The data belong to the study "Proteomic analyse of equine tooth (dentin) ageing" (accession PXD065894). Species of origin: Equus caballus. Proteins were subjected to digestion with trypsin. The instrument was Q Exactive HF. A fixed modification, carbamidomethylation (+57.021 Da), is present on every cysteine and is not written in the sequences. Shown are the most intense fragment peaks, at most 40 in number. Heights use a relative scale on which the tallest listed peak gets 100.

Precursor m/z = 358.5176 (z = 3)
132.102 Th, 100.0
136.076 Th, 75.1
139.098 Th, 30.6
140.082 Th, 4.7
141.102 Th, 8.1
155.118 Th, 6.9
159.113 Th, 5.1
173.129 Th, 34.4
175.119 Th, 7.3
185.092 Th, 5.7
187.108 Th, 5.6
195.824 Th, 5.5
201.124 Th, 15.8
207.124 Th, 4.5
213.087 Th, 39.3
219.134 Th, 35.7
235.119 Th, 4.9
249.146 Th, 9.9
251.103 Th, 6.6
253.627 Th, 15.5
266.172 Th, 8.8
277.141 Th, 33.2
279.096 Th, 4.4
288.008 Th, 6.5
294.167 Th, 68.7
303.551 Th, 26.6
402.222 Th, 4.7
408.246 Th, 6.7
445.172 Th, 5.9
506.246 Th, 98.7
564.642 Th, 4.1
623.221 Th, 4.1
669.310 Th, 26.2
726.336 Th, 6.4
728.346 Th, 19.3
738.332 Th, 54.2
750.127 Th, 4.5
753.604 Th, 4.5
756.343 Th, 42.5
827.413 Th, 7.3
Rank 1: RHPDYSVSL
Certainty: 0.99
Theoretical neutral mass: 1072.5302 Da; Error: +0.8 ppm; Cleavages seen: 6 of 8; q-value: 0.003; Protein's organism: Equus caballus; Measured neutral mass: 1072.531 Da
Peak annotations:
| m/z | ion |
|---|---|
| 132.102 | y1+ +L |
| 219.134 | y2+ +S |
| 294.167 | b2+ +RH |
| 506.246 | b4+ +PD |
| 253.627 | b4++ |
| 669.310 | b5+ +Y |
| 756.343 | b6+ +S |
| 201.124 | y2-H2O+ |
| 277.141 | b2-NH3+ |
| 187.108 | b3-H2O++ |
| 738.332 | b6-H2O+ |
| 266.172 | a2+ |
| 728.346 | a6+ |
| 185.092 | internal-PD-CO |
| 207.124 | internal-HP-CO |
| 213.087 | internal-PD |
| 235.119 | internal-HP |
| 251.103 | internal-YS |
| 279.096 | internal-DY |
| 136.076 | imm. Y |